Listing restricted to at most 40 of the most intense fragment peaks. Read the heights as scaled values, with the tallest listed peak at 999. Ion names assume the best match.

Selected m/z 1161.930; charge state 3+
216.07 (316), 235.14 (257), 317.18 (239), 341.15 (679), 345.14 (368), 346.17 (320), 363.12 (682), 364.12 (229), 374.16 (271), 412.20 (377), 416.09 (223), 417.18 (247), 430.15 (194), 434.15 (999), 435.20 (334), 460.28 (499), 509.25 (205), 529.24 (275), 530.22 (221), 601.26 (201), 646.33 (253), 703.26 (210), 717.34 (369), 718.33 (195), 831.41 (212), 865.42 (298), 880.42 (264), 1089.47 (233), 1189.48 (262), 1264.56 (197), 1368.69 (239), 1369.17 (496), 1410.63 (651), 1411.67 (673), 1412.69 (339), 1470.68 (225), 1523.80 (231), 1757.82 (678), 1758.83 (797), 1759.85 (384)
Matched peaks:
y4	460.28
y6	646.33
y7	717.34
y14	1410.63
y15	1523.80
y16^2	831.41
y17	1757.82
y24^3	880.42
y25^2	1368.69
b2	216.07
b3	363.12
b4	434.15
y3-H2O	341.15
b3-H2O	345.14
b4-NH3	417.18
b5-H2O	529.24
a13	1470.68
b4-H2O or y8^2	416.09
b3 13C	364.12
b4 13C	435.20
y7 13C	718.33
y17 13C	1758.83
Best match: NTFAITTPLYYVNDLPHIGSAYTTIAADTLAR
Confidence: probable
PTMs: none; Theoretical neutral mass: 3482.7722 Da; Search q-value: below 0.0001; Source protein: Methionine--tRNA ligase (metG, Q114L1); Neutral mass: 3482.768 Da; Stretches of unproven order: N1-T2, I5-T7, L9-L15, G19-I25, A27-D28, T29-R32

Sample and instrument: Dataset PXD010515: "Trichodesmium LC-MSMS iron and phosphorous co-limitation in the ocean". Source organism: Trichodesmium erythraeum IMS101. Digestion was done with trypsin. Acquired on Orbitrap Fusion. Fragment m/z values are accurate only to about 0.5.